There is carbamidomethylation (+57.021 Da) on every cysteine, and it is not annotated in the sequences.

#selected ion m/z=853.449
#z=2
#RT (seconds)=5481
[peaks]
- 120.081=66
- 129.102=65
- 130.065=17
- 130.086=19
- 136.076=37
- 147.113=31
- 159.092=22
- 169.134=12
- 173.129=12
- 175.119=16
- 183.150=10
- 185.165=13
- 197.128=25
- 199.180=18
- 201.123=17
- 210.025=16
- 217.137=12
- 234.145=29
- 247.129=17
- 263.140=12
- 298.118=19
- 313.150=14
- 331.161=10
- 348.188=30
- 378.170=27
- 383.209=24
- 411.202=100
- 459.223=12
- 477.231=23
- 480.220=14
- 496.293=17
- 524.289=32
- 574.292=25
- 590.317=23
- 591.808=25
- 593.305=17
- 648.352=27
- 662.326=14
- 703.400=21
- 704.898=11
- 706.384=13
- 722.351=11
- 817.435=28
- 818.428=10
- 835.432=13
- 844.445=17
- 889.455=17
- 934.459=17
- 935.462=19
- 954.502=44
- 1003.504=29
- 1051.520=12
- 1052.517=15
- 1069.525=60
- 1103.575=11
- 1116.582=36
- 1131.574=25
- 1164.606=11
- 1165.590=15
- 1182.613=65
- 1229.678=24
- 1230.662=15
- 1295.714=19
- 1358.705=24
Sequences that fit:
1. [-17.0265]-QWLILDHNLLENSK, 99%
PTMs: cyclisation to pyroglutamate on the N-terminus; Theoretical neutral mass: 1704.8835 Da; Source protein: Lumican (LUM, P51884); Organism: Homo sapiens
Labelled peaks: 129.102 (y1-H2O) | 130.086 (y1-NH3) | 147.113 (y1) | 159.092 (imm(W)) | 234.145 (y2) | 298.118 (b2) | 331.161 (y3-NH3) | 348.188 (y3) | 383.209 (a3) | 411.202 (b3) | 459.223 (y4-H2O) | 477.231 (y4) | 480.220 (internal-LDHN) | 496.293 (a4) | 524.289 (b4) | 590.317 (y5) | 591.808 (y10++) | 648.352 (y11++) | 703.400 (y6) | 704.898 (y12++) | 817.435 (y7) | 844.445 (p-H2O++) | 889.455 (b7) | 954.502 (y8) | 1003.504 (b8) | 1051.520 (y9-H2O) | 1052.517 (y9-NH3) | 1069.525 (y9) | 1116.582 (b9) | 1164.606 (y10-H2O) | 1165.590 (y10-NH3) | 1182.613 (y10) | 1229.678 (b10) | 1295.714 (y11) | 1358.705 (b11)

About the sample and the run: Derived from Homo sapiens. The sample: material: lung tissue; clinical group: lung adenocarcinoma tumor; method: nanoLC-MS/MS, Q Exactive Plus, data-dependent, label-free. The fragmentation method was HCD.